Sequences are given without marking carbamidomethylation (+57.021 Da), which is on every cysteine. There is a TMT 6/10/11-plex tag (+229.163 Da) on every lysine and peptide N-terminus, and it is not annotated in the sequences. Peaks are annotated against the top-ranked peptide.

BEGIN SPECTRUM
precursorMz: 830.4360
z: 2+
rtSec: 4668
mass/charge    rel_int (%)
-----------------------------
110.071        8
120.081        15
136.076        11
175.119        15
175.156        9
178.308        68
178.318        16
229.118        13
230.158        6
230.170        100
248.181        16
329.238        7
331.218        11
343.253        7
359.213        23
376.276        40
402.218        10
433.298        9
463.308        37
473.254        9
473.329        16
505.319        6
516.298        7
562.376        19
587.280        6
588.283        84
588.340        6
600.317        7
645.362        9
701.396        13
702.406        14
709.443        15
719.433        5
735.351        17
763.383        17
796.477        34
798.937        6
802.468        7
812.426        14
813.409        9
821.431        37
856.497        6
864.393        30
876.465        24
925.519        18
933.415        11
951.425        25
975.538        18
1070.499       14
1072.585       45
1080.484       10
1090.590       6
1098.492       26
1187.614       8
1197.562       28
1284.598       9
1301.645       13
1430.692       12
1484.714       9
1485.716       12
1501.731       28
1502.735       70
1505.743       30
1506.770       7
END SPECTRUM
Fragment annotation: 376.28 y1 +K; 463.31 y2 +S; 562.38 y3 +V; 709.44 y4 +F; 796.48 y5 +S; 925.52 y6 +E; 1072.59 y7 +F; 1187.61 y8 +D; 1301.65 y9 +N; 359.21 b1 +E; 473.25 b2 +N; 588.28 b3 +D; 735.35 b4 +F; 864.39 b5 +E; 951.43 b6 +S; 1098.49 b7 +F; 1197.56 b8 +V; 1284.60 b9 +S; 933.42 b6-H2O; 1080.48 b7-H2O; 331.22 a1; 1070.50 a7; 821.43 parent-H2O^2; 120.08 F immonium; 230.17 cleaved tag
Peptide candidates:
  ENDFESFVSK (0.99)
Molecular formula: C69[13C]8H116N14[15N]2O24 | Calculated monoisotopic mass: 1658.8557 Da | Error: +1.0 ppm | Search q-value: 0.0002 | Order taken from the database: none

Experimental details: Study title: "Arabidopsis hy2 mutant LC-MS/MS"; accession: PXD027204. The specimen is from Arabidopsis thaliana. The enzyme used for digestion was trypsin. These are HCD spectra acquired on Orbitrap Fusion Lumos.